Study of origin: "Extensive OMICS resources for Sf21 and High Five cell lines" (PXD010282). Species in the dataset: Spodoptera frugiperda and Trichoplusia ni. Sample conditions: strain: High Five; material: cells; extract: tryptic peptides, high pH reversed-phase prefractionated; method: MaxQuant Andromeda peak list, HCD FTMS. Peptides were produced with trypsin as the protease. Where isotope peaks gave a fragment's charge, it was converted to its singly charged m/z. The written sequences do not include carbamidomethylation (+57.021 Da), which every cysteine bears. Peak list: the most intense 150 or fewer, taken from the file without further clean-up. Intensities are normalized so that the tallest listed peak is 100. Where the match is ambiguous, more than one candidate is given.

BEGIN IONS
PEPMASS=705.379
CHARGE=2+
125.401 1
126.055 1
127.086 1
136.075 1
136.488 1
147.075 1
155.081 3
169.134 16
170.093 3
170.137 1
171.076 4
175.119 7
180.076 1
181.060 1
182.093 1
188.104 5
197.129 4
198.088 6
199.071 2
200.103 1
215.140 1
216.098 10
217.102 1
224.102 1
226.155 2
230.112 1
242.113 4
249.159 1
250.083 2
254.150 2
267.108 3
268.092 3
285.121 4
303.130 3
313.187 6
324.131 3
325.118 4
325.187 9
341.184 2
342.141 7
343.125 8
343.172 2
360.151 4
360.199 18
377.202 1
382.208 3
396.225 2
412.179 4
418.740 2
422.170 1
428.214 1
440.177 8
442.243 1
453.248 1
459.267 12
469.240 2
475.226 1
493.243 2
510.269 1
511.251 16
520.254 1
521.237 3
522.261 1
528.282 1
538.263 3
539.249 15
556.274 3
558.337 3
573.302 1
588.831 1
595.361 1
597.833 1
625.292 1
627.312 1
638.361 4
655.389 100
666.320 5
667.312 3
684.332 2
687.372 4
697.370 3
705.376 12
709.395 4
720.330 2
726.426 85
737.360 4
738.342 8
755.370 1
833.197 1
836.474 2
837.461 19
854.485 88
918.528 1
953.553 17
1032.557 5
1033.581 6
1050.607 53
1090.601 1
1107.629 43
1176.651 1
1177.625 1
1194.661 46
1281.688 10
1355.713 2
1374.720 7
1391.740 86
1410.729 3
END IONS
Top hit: QSSGPVQAPVVGQR (prob. 0.99)
PTMs: none
Elemental formula: C59H100N20O20
Theoretical neutral mass: 1408.7423 Da
Backbone bonds with an ion: 12 of 13
Taxon: Trichoplusia ni
Assignments:
  127.09 internal GP-CO
  155.08 internal GP
  169.13 internal PV-CO
  170.14 internal PV-CO isotope
  175.12 y1
  188.10 a2
  197.13 internal PV
  198.09 b2-H2O
  199.07 b2-NH3
  200.10 internal QA
  216.10 b2
  217.10 b2 isotope
  224.10 internal SGP-H2O
  242.11 internal SGP
  254.15 internal GPV
  285.12 b3-H2O
  303.13 b3
  325.19 internal PVQ
  341.18 internal SGPV
  342.14 b4-H2O
  343.13 b4-NH3
  343.17 y3-NH3
  360.15 b4
  360.20 y3
  382.21 internal GPVQ
  396.23 internal PVQA
  440.18 b5-NH3
  442.24 y4-NH3
  459.27 y4
  528.28 a6
  538.26 b6-H2O
  539.25 b6-NH3
  556.27 b6
  558.34 y5
  588.83 y12-H2O++
  597.83 y12++
  638.36 y6-NH3
  655.39 y6
  666.32 b7-H2O
  667.31 b7-NH3
  684.33 b7
  705.38 prec++
  709.40 y7-NH3
  726.43 y7
  737.36 b8-H2O
  738.34 b8-NH3
  755.37 b8
  837.46 y8-NH3
  854.49 y8
  953.55 y9
  1032.56 b11-H2O
  1033.58 y10-NH3
  1050.61 y10
  1090.60 y11-NH3
  1107.63 y11
  1176.65 y12-H2O
  1177.63 y12-NH3
  1194.66 y12
  1281.69 y13